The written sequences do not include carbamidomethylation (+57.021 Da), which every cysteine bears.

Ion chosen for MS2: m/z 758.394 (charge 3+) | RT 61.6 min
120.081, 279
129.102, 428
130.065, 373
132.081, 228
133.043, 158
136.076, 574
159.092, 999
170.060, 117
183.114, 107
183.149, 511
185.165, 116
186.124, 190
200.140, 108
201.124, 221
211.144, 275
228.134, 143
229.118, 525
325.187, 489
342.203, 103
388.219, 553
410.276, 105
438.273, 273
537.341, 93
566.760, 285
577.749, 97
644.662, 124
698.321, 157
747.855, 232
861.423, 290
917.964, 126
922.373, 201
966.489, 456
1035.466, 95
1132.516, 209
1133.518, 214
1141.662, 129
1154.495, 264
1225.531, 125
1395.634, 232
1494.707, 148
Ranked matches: unassigned
Precursor neutral mass: 2272.160 Da

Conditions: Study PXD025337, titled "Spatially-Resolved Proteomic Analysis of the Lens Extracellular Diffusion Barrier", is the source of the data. Sample: Bos taurus. The sample: material: lens cortex (laser capture microdissected). The proteins were cleaved with trypsin. Instrument: Q Exactive Plus (fragmentation by HCD).